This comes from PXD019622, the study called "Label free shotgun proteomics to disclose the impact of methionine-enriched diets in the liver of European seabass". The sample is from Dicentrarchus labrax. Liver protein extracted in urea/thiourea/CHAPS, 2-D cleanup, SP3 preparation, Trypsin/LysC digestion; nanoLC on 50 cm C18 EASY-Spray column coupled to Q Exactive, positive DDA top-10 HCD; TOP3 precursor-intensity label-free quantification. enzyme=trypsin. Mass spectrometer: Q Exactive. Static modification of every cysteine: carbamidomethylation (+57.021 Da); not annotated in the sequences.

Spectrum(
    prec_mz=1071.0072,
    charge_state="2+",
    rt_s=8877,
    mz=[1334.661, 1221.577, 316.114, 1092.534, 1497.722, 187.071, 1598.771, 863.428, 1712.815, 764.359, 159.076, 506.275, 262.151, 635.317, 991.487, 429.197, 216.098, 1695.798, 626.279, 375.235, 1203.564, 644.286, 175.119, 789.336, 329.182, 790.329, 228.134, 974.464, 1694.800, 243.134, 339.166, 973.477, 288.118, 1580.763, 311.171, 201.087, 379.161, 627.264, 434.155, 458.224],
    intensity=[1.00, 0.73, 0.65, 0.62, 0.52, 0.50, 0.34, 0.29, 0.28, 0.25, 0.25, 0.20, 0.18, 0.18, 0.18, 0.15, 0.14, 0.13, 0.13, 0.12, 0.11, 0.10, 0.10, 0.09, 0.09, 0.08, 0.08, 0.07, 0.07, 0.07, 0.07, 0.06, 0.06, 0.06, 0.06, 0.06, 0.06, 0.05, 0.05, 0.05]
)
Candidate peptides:
#1 DAELNTYLETQVEEMLSR	99%
Elemental formula: C90H145N23O35S
Calculated monoisotopic mass: 2139.9994 Da
Error: +0.2 ppm
Intensity explained: 99%
Cleavages seen: 16 of 17
Taxon: Dicentrarchus labrax
Order not fixed by the main ion series: D1-A2
Explained peaks: 159.076: a2; 175.119: y1; 187.071: b2; 201.087: internal AE; 216.098: internal NT; 228.134: internal LN; 243.134: internal EL; 262.151: y2; 288.118: a3; 311.171: internal LNT-H2O; 316.114: b3; 329.182: internal LNT; 375.235: y3; 379.161: internal NTY; 429.197: b4; 458.224: internal ELNT; 506.275: y4; 626.279: b6-H2O; 627.264: b6-NH3; 635.317: y5; 644.286: b6; 764.359: y6; 789.336: b7-H2O; 790.329: b7-NH3; 863.428: y7; 973.477: y8-H2O; 974.464: y8-NH3; 991.487: y8; 1092.534: y9; 1203.564: y10-H2O; 1221.577: y10; 1334.661: y11; 1497.722: y12; 1580.763: y13-H2O; 1598.771: y13; 1694.800: y14-H2O; 1695.798: y14-NH3; 1712.815: y14